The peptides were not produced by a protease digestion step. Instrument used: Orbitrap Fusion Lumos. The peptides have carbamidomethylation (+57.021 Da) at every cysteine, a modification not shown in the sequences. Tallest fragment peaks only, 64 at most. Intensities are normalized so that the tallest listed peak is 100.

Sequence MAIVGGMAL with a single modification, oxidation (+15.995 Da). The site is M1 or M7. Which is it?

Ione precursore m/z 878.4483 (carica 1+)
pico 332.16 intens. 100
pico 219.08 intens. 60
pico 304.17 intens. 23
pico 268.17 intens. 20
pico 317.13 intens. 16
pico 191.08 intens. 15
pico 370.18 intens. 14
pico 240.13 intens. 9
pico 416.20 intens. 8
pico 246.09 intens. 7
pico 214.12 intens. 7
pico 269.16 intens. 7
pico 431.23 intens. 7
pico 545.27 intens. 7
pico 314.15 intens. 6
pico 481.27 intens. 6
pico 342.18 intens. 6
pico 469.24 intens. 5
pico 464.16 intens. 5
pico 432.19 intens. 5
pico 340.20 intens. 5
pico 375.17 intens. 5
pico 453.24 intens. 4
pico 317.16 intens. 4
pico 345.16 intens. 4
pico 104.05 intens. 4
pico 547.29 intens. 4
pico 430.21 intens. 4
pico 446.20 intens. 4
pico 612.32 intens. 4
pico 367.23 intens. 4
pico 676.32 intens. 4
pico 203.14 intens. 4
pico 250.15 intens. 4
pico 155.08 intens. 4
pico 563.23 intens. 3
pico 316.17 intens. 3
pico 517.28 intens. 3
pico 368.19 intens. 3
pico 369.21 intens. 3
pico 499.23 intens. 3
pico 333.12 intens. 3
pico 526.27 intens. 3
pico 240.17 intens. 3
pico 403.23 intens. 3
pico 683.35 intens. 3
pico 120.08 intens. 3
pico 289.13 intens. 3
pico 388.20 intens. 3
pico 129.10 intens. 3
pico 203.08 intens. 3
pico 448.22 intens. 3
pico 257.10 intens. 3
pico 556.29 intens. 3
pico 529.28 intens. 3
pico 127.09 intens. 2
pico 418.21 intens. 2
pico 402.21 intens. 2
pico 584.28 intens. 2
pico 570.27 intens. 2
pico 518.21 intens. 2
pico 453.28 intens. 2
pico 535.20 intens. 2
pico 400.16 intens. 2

b2 at 219.08, b3 at 332.16 and b4 at 431.23 can be matched with the modification on M1, but not with it on M7. The location is M1: M[Oxidation]AIVGGMAL.

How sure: very strong, 99%
Fragment matches: 104.05 -> immonium M, 155.08 -> b2-CH4SO, 191.08 -> a2, 203.08 -> internal MA, 203.14 -> y2, 214.12 -> internal VGG, 219.08 -> b2, 246.09 -> internal GGM, 268.17 -> b3-CH4SO, 304.17 -> a3, 316.17 -> y3-H2O, 317.13 -> internal GGMA, 332.16 -> b3, 345.16 -> internal VGGM, 367.23 -> b4-CH4SO, 403.23 -> a4, 431.23 -> b4, 448.22 -> y5, 481.27 -> b6-CH4SO, 517.28 -> a6, 545.27 -> b6, 547.29 -> y6, 612.32 -> b7-CH4SO, 676.32 -> b7, 683.35 -> b8-CH4SO